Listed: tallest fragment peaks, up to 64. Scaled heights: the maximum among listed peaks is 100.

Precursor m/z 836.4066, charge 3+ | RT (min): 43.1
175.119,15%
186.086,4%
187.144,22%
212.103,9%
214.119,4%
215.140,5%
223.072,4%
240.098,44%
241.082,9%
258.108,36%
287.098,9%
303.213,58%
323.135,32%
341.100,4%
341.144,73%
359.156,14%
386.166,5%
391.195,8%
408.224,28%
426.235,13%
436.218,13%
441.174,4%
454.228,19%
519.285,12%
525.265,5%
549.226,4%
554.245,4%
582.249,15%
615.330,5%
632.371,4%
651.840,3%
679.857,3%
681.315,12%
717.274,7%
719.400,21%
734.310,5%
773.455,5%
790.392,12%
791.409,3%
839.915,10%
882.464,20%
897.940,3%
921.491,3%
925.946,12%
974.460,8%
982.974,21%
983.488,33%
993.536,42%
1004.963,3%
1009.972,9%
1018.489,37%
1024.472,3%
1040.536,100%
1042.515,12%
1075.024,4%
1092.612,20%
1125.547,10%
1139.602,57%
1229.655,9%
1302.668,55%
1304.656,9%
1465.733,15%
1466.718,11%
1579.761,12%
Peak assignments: {"175.119": "y1", "303.213": "y2", "519.285": "y4", "632.371": "y5", "719.400": "y6", "882.464": "y7", "1040.536": "y9", "1139.602": "y10", "1302.668": "y11", "651.840": "y11 2+", "1465.733": "y12", "1579.761": "y13", "790.392": "y13 2+", "839.915": "y14 2+", "925.946": "y16 2+", "982.974": "y17 2+", "1018.489": "y18 2+", "1075.024": "y19 2+", "1125.547": "y20 2+", "258.108": "b2", "359.156": "b3", "974.460": "y17-NH3 2+", "1009.972": "y18-NH3 2+", "240.098": "b2-H2O", "241.082": "b2-NH3", "341.144": "b3-H2O", "454.228": "b4-H2O", "525.265": "b5-H2O", "1024.472": "b10-H2O", "186.086": "int. AN", "187.144": "int. TI-CO", "214.119": "int. VN", "215.140": "int. TI", "287.098": "int. NGD", "386.166": "int. NGDV", "441.174": "int. NYY"}
Top hit: EQTIANGDVNYYVGTYSITDKR (0.99)
Mods: none
Elemental formula: C109H167N29O39
Monoisotopic mass: 2506.1976 Da
Matched intensity: 70%
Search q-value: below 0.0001
Taxon: Amycolatopsis mediterranei
Residues the ladder does not order: E1-Q2, G7-D8, G14-T15, T19-D20

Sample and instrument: The biological material was derived from Amycolatopsis mediterranei S699. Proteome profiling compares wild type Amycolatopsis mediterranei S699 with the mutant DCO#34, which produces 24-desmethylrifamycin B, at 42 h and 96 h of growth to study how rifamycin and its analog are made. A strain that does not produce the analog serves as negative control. Recorded for this sample: material: cells. Proteins were subjected to digestion with trypsin. The instrument was Q Exactive.